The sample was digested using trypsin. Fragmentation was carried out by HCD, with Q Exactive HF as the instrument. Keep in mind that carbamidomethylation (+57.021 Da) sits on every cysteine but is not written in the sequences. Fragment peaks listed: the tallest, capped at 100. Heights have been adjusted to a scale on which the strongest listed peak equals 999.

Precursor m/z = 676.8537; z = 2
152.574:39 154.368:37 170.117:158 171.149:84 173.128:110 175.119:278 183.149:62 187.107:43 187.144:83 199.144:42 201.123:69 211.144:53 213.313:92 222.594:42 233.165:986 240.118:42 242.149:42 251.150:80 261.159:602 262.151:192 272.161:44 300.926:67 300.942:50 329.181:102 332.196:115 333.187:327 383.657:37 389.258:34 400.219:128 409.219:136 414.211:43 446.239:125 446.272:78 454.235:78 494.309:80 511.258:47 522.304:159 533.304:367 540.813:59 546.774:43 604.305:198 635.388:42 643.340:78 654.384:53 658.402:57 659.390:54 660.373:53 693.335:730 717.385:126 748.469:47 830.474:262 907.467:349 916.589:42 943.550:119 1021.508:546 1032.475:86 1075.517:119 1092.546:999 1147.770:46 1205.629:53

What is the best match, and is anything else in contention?
- FLANK[+86.0368]CSIASR, 90%

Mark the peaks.
y9 1092.55, a2 233.17, y6 693.34, b2 261.16, y8 1021.51, y5 533.30, y7 907.47, y3 333.19, y1 175.12, y2 262.15, internal ANK[+86.0368] 400.22, b4 446.24, y9-NH3 1075.52, b3 332.20, internal SI-CO 173.13, internal NK[+86.0368] 329.18, y7++ 454.24, b5-NH3 643.34, y4 446.27, internal SI 201.12, y10 1205.63, b5 660.37, y8++ 511.26, internal SIA 272.16, y9++ 546.77

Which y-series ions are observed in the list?
y1, y2, y3, y4, y5, y6, y7, y8, y9 and y10.

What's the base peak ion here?
It is y9 at m/z 1092.546: the last 9 residues (ANKCSIASR), charge 1+.

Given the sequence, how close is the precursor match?
Calculated m/z: 676.8532; error: +0.8 ppm.

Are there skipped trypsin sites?
Zero missed sites.